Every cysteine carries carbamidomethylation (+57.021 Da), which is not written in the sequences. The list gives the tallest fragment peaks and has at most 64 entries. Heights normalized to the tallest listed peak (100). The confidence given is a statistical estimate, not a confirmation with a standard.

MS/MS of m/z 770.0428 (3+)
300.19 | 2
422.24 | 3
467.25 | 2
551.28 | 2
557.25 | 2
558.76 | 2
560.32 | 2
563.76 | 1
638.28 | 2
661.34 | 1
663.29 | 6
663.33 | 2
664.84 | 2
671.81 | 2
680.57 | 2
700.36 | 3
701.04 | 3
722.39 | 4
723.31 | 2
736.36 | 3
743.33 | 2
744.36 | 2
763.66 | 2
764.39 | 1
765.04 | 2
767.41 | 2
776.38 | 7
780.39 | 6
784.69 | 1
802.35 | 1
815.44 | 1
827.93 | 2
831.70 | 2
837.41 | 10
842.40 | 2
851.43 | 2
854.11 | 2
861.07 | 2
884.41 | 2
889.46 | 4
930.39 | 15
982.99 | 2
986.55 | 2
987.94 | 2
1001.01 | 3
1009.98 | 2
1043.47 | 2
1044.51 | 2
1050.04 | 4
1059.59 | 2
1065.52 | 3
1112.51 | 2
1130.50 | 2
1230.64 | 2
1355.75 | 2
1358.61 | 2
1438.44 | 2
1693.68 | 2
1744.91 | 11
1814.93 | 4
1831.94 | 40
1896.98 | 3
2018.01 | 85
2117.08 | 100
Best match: NEHTGVYELSIDLGQTEFQK
How sure: fairly confident, 90%
Next best: none in contention
Molecular formula: C101H154N26O36 | Monoisotopic mass: 2307.1019 Da | Error: +2.0 ppm | Intensity explained: 13% | Backbone bonds with an ion: 10 of 19 | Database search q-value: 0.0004 | Order taken from the database: N1-V6, Y7-E8, Q15-T16, F18-K20
Ions assigned:
mz,ion
422.24,y3
551.28,y4
557.25,b10-17^2+
638.28,b6
736.36,b13^2+
780.39,y6
837.41,y7
930.39,b8
1043.47,b9
1065.52,y9
1112.51,b10-18
1130.50,b10
1358.61,b12

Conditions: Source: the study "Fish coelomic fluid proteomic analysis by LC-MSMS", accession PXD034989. Peptides were generated by digestion with trypsin. Recorded on timsTOF Pro.